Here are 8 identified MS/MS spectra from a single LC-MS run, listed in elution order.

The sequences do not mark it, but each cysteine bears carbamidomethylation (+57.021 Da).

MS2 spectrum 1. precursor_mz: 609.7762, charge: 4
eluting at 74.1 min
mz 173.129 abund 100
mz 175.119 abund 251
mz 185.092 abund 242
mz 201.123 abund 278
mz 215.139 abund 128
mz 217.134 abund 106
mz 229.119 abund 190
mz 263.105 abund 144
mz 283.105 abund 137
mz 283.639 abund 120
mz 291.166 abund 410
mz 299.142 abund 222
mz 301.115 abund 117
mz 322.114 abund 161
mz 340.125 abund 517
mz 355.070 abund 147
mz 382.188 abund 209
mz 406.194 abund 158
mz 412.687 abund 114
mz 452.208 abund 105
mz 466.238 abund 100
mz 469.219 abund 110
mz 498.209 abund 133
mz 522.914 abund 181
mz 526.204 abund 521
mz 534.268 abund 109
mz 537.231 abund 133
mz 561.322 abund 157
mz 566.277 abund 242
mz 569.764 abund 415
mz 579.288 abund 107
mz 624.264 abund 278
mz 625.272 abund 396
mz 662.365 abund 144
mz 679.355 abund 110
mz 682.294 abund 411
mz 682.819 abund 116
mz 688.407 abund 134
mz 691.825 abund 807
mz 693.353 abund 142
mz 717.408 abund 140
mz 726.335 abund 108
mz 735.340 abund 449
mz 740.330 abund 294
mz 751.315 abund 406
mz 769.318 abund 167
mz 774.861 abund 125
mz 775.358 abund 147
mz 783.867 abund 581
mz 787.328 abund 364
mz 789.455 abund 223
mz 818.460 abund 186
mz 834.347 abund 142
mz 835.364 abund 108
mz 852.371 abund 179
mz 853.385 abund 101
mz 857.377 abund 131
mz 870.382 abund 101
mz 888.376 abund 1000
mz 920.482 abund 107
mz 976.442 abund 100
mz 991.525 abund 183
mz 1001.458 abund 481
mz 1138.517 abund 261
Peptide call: DSHWVGSTPSPFHITYSMDGSK
Est. probability: 99%
Annotated peaks: 185.092 (internal PS); 215.139 (internal IT); 291.166 (y3); 322.114 (b3-H2O); 340.125 (b3); 382.188 (internal PFH); 406.194 (y4); 469.219 (internal SPFH); 498.209 (a4); 522.914 (y14^3+); 526.204 (b4); 537.231 (y5); 569.764 (y10^2+); 624.264 (y6); 625.272 (b5); 679.355 (internal PSPFHI); 682.294 (b6); 682.819 (y12-H2O^2+); 691.825 (y12^2+); 726.335 (y13-H2O^2+); 735.340 (y13^2+); 751.315 (b7-H2O); 769.318 (b7); 774.861 (b14^2+); 775.358 (y14-NH3^2+); 783.867 (y14^2+); 787.328 (y7); 852.371 (b8-H2O); 870.382 (b8); 888.376 (y8); 1001.458 (y9); 1138.517 (y10)

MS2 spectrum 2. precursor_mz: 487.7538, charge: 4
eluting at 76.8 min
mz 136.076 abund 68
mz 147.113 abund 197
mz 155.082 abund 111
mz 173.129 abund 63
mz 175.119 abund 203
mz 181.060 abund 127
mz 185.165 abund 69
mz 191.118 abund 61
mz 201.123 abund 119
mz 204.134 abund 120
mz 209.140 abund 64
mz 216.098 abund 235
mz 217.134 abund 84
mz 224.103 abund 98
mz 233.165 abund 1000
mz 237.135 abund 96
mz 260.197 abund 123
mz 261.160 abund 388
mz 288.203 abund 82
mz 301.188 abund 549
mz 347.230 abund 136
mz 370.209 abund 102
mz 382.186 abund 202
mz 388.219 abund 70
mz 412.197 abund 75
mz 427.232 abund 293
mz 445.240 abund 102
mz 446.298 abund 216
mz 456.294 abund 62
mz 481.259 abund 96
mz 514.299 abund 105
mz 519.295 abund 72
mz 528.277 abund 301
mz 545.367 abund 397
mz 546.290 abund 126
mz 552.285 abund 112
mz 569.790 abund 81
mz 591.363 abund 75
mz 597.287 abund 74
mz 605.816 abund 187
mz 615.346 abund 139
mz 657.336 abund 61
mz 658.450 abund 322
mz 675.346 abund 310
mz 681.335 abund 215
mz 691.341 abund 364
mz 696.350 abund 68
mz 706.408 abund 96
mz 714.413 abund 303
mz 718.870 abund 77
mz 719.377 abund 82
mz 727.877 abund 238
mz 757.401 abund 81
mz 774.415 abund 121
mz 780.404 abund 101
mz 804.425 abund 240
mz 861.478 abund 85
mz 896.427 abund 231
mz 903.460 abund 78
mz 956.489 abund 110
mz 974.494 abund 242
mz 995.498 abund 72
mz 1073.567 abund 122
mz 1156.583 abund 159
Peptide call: FLSQPFHVAEVFTGSPGK
Est. probability: 99%
Annotated peaks: 147.113 (y1); 155.082 (internal PG); 173.129 (internal LS-CO); 201.123 (internal LS); 204.134 (y2); 209.140 (internal HV-CO); 216.098 (internal SQ); 233.165 (a2); 237.135 (internal HV); 261.160 (b2); 301.188 (y3); 370.209 (y4-H2O); 382.186 (internal PFH); 388.219 (y4); 427.232 (y5-H2O); 445.240 (y5); 481.259 (internal PFHV); 528.277 (y6-H2O); 546.290 (y6); 569.790 (b10-H2O^2+); 605.816 (y12-H2O^2+); 675.346 (y7-H2O); 681.335 (internal PFHVAE); 727.877 (y14-H2O^2+); 774.415 (y8-H2O); 903.460 (y9-H2O); 974.494 (y10-H2O); 1073.567 (y11-H2O); 1156.583 (b10)

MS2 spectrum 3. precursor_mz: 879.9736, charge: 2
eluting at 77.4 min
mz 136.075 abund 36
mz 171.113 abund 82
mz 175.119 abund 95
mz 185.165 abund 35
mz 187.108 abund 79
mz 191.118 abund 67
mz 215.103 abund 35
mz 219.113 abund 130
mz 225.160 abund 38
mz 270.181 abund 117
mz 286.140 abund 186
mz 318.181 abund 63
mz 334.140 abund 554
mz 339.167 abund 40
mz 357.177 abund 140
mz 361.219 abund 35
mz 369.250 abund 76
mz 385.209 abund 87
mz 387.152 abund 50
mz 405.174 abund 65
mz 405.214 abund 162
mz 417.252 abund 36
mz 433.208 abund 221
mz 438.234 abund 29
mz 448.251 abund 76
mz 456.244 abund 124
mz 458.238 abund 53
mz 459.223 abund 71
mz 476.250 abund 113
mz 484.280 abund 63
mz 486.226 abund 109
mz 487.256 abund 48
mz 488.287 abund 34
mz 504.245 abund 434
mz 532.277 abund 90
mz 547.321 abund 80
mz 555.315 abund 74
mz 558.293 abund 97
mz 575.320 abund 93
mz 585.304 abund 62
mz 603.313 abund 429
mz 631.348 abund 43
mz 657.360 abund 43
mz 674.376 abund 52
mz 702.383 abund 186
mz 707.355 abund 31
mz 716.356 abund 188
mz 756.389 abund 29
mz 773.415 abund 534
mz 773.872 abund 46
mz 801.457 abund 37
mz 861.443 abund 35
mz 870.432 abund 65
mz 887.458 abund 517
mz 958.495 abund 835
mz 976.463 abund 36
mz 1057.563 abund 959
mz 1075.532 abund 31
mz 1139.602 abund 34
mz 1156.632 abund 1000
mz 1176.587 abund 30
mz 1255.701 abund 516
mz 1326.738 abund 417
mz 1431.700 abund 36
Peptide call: FADVAVVVANPEVSSVR
Est. probability: 99%
Annotated peaks: 171.113 (internal VA); 175.119 (y1); 187.108 (internal VS); 191.118 (a2); 215.103 (internal DV); 219.113 (b2); 270.181 (internal VAV); 286.140 (internal ADV); 334.140 (b3); 357.177 (internal ADVA); 361.219 (y3); 369.250 (internal VAVV); 385.209 (internal DVAV); 405.214 (a4); 433.208 (b4); 448.251 (y4); 476.250 (a5); 504.245 (b5); 547.321 (y5); 575.320 (a6); 585.304 (b6-H2O); 603.313 (b6); 702.383 (b7); 756.389 (y7-NH3); 773.415 (y7); 801.457 (b8); 870.432 (y8-NH3); 887.458 (y8); 958.495 (y9); 1057.563 (y10); 1139.602 (y11-NH3); 1156.632 (y11); 1255.701 (y12); 1326.738 (y13)

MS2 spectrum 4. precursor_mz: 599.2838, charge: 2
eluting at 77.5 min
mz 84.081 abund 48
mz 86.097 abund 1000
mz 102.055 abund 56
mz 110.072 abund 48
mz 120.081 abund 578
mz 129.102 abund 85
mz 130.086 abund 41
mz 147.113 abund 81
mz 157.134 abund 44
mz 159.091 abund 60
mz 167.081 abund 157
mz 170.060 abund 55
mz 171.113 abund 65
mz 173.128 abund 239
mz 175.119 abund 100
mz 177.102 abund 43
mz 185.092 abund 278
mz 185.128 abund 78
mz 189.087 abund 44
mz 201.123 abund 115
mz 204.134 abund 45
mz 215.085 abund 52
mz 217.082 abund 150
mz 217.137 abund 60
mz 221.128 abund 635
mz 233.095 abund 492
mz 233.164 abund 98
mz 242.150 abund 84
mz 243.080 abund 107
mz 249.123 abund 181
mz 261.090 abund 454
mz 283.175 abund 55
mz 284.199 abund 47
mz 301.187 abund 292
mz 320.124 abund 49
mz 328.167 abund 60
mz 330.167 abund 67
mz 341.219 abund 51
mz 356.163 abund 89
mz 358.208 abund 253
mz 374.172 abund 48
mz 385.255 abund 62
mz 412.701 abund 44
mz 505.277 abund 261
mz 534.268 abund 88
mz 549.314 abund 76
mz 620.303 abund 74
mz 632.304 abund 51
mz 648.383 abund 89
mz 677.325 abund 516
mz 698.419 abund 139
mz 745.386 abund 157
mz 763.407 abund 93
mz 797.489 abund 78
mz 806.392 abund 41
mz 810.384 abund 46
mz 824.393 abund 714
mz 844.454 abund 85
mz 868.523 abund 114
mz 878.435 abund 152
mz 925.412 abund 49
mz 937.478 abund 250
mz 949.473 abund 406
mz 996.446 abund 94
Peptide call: EMIFGDFGPGK
Est. probability: 99%
Annotated peaks: 84.081 (imm(K-NH3)); 86.097 (imm(L/I)); 102.055 (a1); 120.081 (imm(F)); 129.102 (y1-H2O); 130.086 (y1-NH3); 147.113 (y1); 204.134 (y2); 233.095 (a2); 243.080 (b2-H2O); 261.090 (b2); 283.175 (y3-H2O); 301.187 (y3); 320.124 (internal FGD); 356.163 (b3-H2O); 358.208 (y4); 374.172 (b3); 412.701 (y8^2+); 505.277 (y5); 620.303 (y6); 677.325 (y7); 824.393 (y8); 937.478 (y9)
Probable co-eluting peptide: TFADDVINFR/2 at m/z 599.30, with 175.119 (y1); 249.123 (b2); 549.314 (y4); 648.383 (y5); 763.407 (y6); 878.435 (y7); 949.473 (y8)

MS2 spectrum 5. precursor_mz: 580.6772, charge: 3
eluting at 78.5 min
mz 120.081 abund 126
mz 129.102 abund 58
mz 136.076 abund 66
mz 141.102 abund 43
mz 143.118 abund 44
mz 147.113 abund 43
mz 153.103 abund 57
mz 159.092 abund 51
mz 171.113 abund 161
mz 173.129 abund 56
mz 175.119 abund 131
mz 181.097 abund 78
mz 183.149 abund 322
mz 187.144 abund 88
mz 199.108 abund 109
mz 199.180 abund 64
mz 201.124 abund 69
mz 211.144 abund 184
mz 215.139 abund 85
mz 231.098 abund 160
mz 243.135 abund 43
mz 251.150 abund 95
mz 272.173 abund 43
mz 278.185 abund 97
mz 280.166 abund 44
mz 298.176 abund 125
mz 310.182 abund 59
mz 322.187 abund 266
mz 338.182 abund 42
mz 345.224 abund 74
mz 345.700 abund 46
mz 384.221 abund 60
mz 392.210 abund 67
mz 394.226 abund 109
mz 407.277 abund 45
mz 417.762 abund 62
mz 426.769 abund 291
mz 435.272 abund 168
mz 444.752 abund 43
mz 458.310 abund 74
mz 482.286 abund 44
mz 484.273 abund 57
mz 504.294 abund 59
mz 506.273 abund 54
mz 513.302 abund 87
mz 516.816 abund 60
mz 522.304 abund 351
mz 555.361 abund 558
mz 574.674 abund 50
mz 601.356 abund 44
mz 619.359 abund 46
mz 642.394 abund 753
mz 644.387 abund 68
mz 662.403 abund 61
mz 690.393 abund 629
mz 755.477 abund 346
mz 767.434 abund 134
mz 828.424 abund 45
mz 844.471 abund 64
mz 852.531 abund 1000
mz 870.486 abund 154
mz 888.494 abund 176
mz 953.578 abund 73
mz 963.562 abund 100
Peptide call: LAHLSPAPTPLSPIGLR
Est. probability: 99%
Annotated peaks: 143.118 (internal IG-CO); 171.113 (internal IG); 173.129 (internal LS-CO); 175.119 (y1); 181.097 (internal PT-H2O); 183.149 (internal PL-CO); 199.108 (internal PT); 201.124 (internal LS); 211.144 (internal PL); 251.150 (internal HL); 278.185 (y5^2+); 280.166 (internal LSP-H2O); 298.176 (internal LSP); 310.182 (b6^2+); 322.187 (b3); 338.182 (internal HLS); 345.224 (y3); 345.700 (b7^2+); 394.226 (b8^2+); 407.277 (a4); 417.762 (y8-H2O^2+); 426.769 (y8^2+); 435.272 (b4); 444.752 (b9^2+); 458.310 (y4); 484.273 (b10-H2O^2+); 504.294 (b5-H2O); 516.816 (y10-H2O^2+); 522.304 (b5); 555.361 (y5); 574.674 (parent-H2O^3+); 619.359 (b6); 642.394 (y6); 662.403 (a7); 690.393 (b7); 755.477 (y7); 852.531 (y8); 870.486 (b9-H2O); 888.494 (b9); 953.578 (y9)

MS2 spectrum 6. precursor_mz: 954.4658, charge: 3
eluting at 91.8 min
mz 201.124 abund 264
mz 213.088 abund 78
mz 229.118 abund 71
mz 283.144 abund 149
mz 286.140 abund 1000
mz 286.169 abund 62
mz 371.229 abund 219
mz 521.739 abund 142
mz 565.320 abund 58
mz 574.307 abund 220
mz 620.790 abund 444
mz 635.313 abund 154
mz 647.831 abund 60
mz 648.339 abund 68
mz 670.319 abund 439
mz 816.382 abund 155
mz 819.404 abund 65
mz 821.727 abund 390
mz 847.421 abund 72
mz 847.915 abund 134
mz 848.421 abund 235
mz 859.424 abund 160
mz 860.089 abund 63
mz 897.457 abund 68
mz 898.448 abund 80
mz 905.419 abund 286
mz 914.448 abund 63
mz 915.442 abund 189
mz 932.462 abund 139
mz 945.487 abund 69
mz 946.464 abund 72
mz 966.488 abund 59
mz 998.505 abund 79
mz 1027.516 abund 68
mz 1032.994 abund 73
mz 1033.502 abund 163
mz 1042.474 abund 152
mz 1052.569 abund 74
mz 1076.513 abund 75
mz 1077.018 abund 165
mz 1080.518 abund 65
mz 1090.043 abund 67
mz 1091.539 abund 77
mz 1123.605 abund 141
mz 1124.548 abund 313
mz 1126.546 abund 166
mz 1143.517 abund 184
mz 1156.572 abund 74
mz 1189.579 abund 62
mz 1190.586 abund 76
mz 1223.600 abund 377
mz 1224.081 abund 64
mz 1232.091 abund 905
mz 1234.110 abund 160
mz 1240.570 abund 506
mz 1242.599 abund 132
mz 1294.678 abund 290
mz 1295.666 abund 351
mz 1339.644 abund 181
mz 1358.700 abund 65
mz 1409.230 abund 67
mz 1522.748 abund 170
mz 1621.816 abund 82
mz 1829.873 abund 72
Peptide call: GLDIPDVSHVLNFDVPTHSEDYVHR
Est. probability: 90%
Annotated peaks: 201.124 (internal LD-CO); 213.088 (internal PD); 229.118 (internal LD); 286.140 (b3); 521.739 (y8^2+); 574.307 (y4); 620.790 (y10^2+); 635.313 (internal PDVSHV); 670.319 (y11^2+); 859.424 (y22^3+); 905.419 (y7); 1032.994 (y17^2+); 1033.502 (y17^2+ isotope); 1042.474 (y8); 1076.513 (y18^2+); 1077.018 (y18^2+ isotope); 1143.517 (y9); 1232.091 (y21^2+); 1240.570 (y10); 1339.644 (y11); 1522.748 (b14); 1621.816 (b15)

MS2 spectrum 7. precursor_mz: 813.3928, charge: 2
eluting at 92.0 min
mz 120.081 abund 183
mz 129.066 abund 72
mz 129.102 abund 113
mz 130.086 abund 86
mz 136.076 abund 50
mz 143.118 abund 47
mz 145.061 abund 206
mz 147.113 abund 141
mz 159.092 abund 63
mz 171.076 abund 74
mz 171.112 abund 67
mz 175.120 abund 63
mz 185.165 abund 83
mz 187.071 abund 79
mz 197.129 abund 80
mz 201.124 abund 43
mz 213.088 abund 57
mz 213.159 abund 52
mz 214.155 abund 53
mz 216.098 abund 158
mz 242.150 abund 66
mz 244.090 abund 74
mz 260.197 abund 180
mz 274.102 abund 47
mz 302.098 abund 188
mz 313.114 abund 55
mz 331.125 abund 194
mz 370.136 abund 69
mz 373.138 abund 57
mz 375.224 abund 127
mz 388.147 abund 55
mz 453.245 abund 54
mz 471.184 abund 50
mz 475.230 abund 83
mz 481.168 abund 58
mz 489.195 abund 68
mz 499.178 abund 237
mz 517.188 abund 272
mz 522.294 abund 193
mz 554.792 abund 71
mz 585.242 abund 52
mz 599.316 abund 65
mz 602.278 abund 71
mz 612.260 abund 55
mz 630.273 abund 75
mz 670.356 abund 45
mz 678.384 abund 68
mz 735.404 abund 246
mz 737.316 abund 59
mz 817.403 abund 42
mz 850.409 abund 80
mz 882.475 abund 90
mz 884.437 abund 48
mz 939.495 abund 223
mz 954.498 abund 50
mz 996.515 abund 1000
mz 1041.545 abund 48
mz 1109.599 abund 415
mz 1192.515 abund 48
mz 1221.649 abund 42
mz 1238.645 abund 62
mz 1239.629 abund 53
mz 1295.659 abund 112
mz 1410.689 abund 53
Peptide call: SGADGEIGGFGGVFDLK
Est. probability: 99%
Annotated peaks: 120.081 (imm(F)); 129.066 (internal GA); 129.102 (y1-H2O); 130.086 (y1-NH3); 143.118 (internal IG-CO); 145.061 (b2); 147.113 (y1); 171.112 (internal IG); 187.071 (internal AD); 216.098 (b3); 260.197 (y2); 302.098 (internal DGE); 313.114 (b4-H2O); 331.125 (b4); 370.136 (b5-H2O); 373.138 (internal ADGE); 375.224 (y3); 388.147 (b5); 489.195 (a6); 499.178 (b6-H2O); 517.188 (b6); 522.294 (y4); 602.278 (a7); 612.260 (b7-H2O); 630.273 (b7); 678.384 (y6); 735.404 (y7); 882.475 (y8); 939.495 (y9); 996.515 (y10); 1109.599 (y11); 1238.645 (y12); 1295.659 (y13); 1410.689 (y14)

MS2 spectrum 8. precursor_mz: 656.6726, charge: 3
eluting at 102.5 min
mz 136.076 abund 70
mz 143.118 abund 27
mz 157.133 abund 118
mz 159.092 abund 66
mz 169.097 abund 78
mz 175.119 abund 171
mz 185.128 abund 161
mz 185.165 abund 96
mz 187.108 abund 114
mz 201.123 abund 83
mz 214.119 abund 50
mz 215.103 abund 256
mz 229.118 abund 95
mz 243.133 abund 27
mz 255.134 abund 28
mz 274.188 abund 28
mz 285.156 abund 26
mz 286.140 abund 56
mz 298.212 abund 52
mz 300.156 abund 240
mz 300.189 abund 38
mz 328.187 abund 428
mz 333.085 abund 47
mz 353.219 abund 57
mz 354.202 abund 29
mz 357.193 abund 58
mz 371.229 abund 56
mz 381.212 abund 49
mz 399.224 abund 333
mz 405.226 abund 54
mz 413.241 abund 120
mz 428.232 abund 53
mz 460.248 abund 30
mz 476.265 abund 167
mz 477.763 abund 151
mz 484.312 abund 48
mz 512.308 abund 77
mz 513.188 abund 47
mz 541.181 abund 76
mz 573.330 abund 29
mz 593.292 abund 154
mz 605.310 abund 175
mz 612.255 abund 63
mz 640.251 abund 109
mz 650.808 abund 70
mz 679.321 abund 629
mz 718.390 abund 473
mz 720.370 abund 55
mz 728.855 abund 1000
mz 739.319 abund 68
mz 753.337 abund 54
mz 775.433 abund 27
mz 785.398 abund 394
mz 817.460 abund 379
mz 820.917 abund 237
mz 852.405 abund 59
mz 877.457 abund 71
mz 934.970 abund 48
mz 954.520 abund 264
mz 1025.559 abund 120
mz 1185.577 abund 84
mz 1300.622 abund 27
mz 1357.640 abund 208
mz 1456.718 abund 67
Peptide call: VDLAIVGDCAHVLEAMVR
Est. probability: 99%
Annotated peaks: 157.133 (internal LA-CO); 175.119 (y1); 185.128 (internal LA); 187.108 (a2); 201.123 (internal DL-CO); 215.103 (b2); 229.118 (internal DL); 243.133 (internal LE); 274.188 (y2); 298.212 (internal LAI); 300.156 (internal DLA); 300.189 (a3); 328.187 (b3); 333.085 (internal GDC); 371.229 (a4); 381.212 (b4-H2O); 399.224 (b4); 405.226 (y3); 413.241 (internal DLAI); 476.265 (y4); 477.763 (y8^2+); 484.312 (a5); 512.308 (b5); 593.292 (y10^2+); 605.310 (y5); 650.808 (y11^2+); 679.321 (y12^2+); 718.390 (y6); 728.855 (y13^2+); 785.398 (y14^2+); 817.460 (y7); 820.917 (y15^2+); 877.457 (y16^2+); 934.970 (y17^2+); 954.520 (y8); 1025.559 (y9); 1185.577 (y10); 1300.622 (y11); 1357.640 (y12)

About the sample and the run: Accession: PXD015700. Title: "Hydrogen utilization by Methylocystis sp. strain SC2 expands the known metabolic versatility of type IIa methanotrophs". Sample source (organism): Methylocystis hydrogenophila. The sample: strain: SC2; material: cells. Proteins were cut into peptides with trypsin. MS used: Q Exactive.